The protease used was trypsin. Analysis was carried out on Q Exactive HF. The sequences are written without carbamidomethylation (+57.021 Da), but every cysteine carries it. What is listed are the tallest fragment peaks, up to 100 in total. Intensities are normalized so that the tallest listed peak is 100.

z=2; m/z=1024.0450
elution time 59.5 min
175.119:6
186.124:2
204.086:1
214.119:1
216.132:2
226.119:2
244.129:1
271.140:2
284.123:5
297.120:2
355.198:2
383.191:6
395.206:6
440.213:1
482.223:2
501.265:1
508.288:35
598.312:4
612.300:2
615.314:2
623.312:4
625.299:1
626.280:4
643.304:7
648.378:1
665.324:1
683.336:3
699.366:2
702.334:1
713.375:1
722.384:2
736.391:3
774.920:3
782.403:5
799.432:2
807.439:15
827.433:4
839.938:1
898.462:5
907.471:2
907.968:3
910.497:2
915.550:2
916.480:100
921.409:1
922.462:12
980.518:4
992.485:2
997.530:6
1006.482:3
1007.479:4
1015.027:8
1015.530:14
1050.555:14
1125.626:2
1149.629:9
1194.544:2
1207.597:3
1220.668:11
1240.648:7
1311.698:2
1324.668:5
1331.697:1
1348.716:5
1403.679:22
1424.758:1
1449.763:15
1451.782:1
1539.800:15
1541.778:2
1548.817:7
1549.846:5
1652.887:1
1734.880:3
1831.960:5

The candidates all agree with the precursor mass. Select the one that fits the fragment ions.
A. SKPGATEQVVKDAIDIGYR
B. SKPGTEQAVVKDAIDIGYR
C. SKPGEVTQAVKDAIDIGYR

SKPGEVTQAVKDAIDIGYR, candidate C. How many b and y ions match? 22 for A, 22 for B and 30 for C.

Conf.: 99%
Fragment assignments: 175.12 y1 | 395.21 y3 | 508.29 y4 | 623.31 y5 | 736.39 y6 | 807.44 y7 | 922.46 y8 | 1050.56 y9 | 1149.63 y10 | 1220.67 y11 | 1348.72 y12 | 1449.76 y13 | 1548.82 y14 | 774.92 y14++ | 1734.88 y16 | 1831.96 y17 | 916.48 y17++ | 980.52 y18++ | 216.13 b2 | 598.31 b6 | 699.37 b7 | 827.43 b8 | 898.46 b9 | 997.53 b10 | 1125.63 b11 | 1240.65 b12 | 1311.70 b13 | 1424.76 b14 | 1539.80 b15 | 1652.89 b16 | 1331.70 y12-NH3 | 907.47 y17-H2O++ | 907.97 y17-NH3++ | 482.22 b5-NH3 | 799.43 a8 | 1015.03 parent-H2O++ | 1015.53 parent-NH3++ | 244.13 int(KD) | 284.12 int(PGE) | 383.19 int(PGEV) | 612.30 int(PGEVTQ)